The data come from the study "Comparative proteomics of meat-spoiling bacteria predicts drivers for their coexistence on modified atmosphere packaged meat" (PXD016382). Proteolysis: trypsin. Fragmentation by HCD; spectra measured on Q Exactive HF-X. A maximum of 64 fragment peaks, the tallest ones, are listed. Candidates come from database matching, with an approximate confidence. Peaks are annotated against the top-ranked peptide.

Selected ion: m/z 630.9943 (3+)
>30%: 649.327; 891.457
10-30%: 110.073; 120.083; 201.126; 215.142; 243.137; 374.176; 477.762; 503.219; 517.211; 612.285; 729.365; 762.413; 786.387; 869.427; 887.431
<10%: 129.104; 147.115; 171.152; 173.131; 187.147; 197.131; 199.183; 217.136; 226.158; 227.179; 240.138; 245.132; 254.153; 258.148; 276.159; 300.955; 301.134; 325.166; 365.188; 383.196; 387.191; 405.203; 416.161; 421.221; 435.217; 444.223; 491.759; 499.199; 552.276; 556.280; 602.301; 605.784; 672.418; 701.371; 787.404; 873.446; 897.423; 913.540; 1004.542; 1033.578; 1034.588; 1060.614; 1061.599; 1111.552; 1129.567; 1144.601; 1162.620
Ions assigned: 649.327 is y5 | 891.457 is y7 | 729.365 is b6 | 762.413 is y6 | 869.427 is b8-H2O | 120.083 is imm. F | 786.387 is b7 | 887.431 is b8 | 374.176 is internal PFE | 243.137 is internal IE | 612.285 is b5-H2O | 517.211 is b4 | 503.219 is internal PFEE | 215.142 is internal TL | 110.073 is imm. H | 325.166 is y5 2+ | 435.217 is b8-H2O 2+ | 365.188 is b6 2+ | 301.134 is b2 | 187.147 is internal TL-CO | 873.446 is y7-H2O | 1004.542 is y8 | 1129.567 is b10 | 129.104 is y1-H2O | 387.191 is y3-H2O | 245.132 is internal PF | 276.159 is y2 | 491.759 is b9-H2O 2+ | 405.203 is y3 | 552.276 is y4 | 258.148 is y2-H2O | 147.115 is y1 | 444.223 is b8 2+ | 556.280 is b10-H2O 2+ | 217.136 is internal PF-CO | 1162.620 is y10 | 1111.552 is b10-H2O | 499.199 is b4-H2O | 416.161 is b3 | 197.131 is internal TL-H2O | 701.371 is a6 | 1144.601 is y10-H2O
Sequences that fit:
1. HYDTLVGTIEIPFEEK 99%
Mods: none | Formula: C87H131N19O28 | Error: +10.6 ppm | Bonds covered: 13 of 15 | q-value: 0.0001 | Protein match: M3 family oligoendopeptidase (RAK27_06750, A0AAW9JS55) | Protein positions: 171-186 | Taxon: Carnobacterium maltaromaticum | Neutral mass: 1889.961 Da